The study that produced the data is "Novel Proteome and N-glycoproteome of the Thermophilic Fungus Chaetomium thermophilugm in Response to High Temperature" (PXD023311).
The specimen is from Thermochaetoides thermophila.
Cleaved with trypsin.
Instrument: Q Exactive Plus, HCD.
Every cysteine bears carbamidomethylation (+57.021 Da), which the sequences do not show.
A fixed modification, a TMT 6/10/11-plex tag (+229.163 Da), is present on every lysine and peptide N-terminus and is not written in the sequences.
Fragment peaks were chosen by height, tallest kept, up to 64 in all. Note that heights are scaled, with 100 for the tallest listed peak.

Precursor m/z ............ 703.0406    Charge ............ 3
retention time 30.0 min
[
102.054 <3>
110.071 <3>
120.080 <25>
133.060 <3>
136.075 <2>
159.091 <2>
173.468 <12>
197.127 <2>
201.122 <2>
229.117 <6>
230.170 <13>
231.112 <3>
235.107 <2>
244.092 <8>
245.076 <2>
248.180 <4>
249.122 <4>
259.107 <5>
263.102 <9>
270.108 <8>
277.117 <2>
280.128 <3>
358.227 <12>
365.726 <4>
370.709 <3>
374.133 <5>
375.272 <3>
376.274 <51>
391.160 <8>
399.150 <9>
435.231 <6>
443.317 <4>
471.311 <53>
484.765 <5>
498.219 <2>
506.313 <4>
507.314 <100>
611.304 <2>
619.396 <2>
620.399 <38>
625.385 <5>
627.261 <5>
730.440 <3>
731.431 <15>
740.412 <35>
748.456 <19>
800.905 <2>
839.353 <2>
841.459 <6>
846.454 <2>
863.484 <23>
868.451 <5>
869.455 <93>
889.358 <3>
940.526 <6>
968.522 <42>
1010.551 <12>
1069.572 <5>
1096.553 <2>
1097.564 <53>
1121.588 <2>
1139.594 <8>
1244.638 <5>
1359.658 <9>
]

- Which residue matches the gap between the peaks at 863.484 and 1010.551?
  The peaks are 147.067 apart, matching phenylalanine (F) with residue mass 147.068.

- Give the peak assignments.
  376.27 y1 +K, 507.31 y2 +M, 620.40 y3 +L, 748.46 y4 +Q, 863.48 y5 +D, 1010.55 y6 +F, 1139.59 y7 +E, 358.23 b1 +Q, 471.31 b2 +L, 625.39 b4 +PG, 740.41 b5 +D, 869.46 b6 +E, 968.52 b7 +V, 1097.56 b8 +E, 1244.64 b9 +F, 1359.66 b10 +D, 731.43 y4-17, 846.45 y5-17, 1121.59 y7-18, 443.32 a2, 841.46 a6, 940.53 a7, 1069.57 a8, 201.12 EV-28 internal, 229.12 EV internal, 235.11 FD-28 internal, 244.09 DQ internal, 245.08 DE internal, 249.12 EF-28 internal, 259.11 EF-18 internal, 263.10 FD internal, 270.11 PGD internal, 277.12 EF internal, 391.16 FDQ internal, 399.15 PGDE internal, 498.22 PGDEV internal, 627.26 PGDEVE internal, 102.05 imm(E), 120.08 imm(F), 230.17 cleaved tag

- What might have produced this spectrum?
  QLPGDEVEFDQLMK [almost certain]

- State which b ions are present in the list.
  b1, b2, b4, b5, b6, b7, b8, b9 and b10.

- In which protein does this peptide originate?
  poly(A)-specific ribonuclease (CTHT_0025800, G0S680, Chaetomium thermophilum), residues 336 to 349.

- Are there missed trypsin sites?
  No site was missed.

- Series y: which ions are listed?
  y1, y2, y3, y4, y5, y6 and y7.